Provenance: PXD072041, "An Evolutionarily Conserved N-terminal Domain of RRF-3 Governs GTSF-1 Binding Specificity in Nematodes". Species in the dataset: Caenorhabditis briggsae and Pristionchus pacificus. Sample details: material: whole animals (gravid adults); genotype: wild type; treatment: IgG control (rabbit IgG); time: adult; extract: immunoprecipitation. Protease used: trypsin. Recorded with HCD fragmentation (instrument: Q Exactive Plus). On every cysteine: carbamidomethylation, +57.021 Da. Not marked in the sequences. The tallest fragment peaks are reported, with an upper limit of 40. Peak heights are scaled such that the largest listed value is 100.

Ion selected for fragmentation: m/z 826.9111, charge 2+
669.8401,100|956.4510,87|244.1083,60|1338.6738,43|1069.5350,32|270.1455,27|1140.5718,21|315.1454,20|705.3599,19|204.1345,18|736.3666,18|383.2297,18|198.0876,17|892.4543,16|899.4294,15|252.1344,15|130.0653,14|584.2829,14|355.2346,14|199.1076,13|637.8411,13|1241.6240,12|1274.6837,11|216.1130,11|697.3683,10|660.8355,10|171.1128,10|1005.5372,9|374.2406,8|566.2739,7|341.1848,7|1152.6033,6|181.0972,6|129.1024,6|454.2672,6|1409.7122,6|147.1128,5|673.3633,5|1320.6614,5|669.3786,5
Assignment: GWAPTAIGYSM[Oxidation]QGLGK, 0.99
Mods: oxidation on M11; Elemental formula: C74H113N19O22S; Theoretical neutral mass: 1651.8028 Da; Precursor mass error: +2.9 ppm; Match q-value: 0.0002
Annotated peaks:
129.1024  y1-H2O
147.1128  y1
171.1128  int. IG
181.0972  int. PT-H2O
199.1076  int. PT
204.1345  y2
216.1130  a2
244.1083  b2
252.1344  int. APT-H2O
270.1455  int. APT
315.1454  b3
341.1848  int. APTA
374.2406  y4
383.2297  int. PTAI
566.2739  b6-H2O
584.2829  b6
637.8411  y13-CH4SO²⁺
660.8355  y13-H2O²⁺
669.8401  y13²⁺
673.3633  y14-CH4SO²⁺
697.3683  b7
705.3599  y14²⁺
736.3666  y7
892.4543  y9-CH4SO
899.4294  y8
956.4510  y9
1005.5372  y10-CH4SO
1069.5350  y10
1140.5718  y11
1241.6240  y12
1274.6837  y13-CH4SO
1320.6614  y13-H2O
1338.6738  y13
1409.7122  y14